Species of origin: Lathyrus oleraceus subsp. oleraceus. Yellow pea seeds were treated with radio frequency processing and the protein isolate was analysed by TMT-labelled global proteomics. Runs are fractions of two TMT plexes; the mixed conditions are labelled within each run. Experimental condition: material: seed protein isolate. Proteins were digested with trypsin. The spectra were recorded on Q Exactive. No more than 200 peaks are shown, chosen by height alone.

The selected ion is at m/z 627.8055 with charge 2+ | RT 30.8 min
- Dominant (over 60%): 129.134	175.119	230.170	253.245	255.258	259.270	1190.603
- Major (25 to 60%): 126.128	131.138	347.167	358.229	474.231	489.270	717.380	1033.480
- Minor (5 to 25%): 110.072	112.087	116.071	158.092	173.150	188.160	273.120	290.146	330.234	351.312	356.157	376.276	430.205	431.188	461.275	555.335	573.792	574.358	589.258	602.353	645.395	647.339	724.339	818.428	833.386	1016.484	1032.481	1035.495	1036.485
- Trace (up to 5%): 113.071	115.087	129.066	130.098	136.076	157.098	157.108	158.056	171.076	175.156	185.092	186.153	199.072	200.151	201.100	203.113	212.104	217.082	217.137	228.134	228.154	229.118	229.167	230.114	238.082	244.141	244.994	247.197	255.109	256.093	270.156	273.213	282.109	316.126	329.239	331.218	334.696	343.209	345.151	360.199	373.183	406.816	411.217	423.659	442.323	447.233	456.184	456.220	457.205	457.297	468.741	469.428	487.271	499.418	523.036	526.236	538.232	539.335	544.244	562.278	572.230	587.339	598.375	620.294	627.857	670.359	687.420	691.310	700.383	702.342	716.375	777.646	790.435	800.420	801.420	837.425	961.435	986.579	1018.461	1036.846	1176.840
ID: (tmt)-QMLDTM(ox)DR
Conf.: high
Competing matches: nothing close
PTMs: a TMT 6/10/11-plex tag on the N-terminus and oxidation on M6
Chemical formula: C47[13C]4H88N13[15N]O18S2
Calculated monoisotopic mass: 1253.5947 Da
Precursor error: +1.4 ppm
Share of listed intensity explained: 45%
Backbone bonds with an ion: 7 of 7
Measured neutral mass: 1253.596 Da
Stretches of unproven order: none
Peak labels: 175.119 y1 | 290.146 y2 | 538.232 y4 | 358.229 b1 | 489.270 b2 | 602.353 b3 | 717.380 b4 | 818.428 b5 | 157.108 y1-H2O | 158.092 y1-NH3 | 273.120 y2-NH3 | 373.183 y3-CH4SO | 474.231 y4-CH4SO | 589.258 y5-CH4SO | 702.342 y6-CH4SO | 833.386 y7-CH4SO | 800.420 b5-H2O | 330.234 a1 | 461.275 a2 | 574.358 a3 | 790.435 a5 | 112.087 R-NH3 immonium | 230.170 tag ion | 126.128 reporter ion | 129.134 reporter ion | 131.138 reporter ion | 801.420 b5-H2O isotope